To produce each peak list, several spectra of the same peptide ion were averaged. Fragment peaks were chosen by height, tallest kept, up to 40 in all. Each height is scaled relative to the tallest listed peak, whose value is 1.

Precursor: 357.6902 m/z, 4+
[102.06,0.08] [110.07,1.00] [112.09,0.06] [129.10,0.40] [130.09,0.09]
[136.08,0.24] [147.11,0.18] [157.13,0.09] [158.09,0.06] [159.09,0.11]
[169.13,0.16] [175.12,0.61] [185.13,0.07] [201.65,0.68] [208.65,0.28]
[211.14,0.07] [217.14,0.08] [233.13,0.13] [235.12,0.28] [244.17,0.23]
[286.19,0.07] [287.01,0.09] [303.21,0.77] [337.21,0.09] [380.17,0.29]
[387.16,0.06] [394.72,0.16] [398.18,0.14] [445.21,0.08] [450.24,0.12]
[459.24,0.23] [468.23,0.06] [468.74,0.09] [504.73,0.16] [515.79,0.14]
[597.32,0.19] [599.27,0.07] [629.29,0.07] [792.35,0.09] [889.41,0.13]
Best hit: HPYLEDRDVKR
Conf.: confident
Molecular formula: C62H98N20O19
Calculated mass: 1426.7317 Da
Share of listed intensity explained: 68%
From protein: ATP synthase gamma chain (atpG, P0ABA6)
Residues: 65-75
Species: Escherichia coli
Stretches of unproven order: H1-P2, R7-D8
Peak labels: 175.12 y1 | 303.21 y2 | 201.65 y3²⁺ | 337.21 y5²⁺ | 394.72 y6²⁺ | 459.24 y7²⁺ | 515.79 y8²⁺ | 597.32 y9²⁺ | 235.12 b2 | 398.18 b3 | 158.09 y1-NH3 | 286.19 y2-NH3 | 450.24 y7-H2O²⁺ | 380.17 b3-H2O | 504.73 b8-H2O²⁺ | 387.16 internal DRD | 102.06 immonium E | 110.07 immonium H | 112.09 immonium R-NH3 | 136.08 immonium Y

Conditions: The sample analysed here came from Escherichia coli. Fragmentation type: HCD.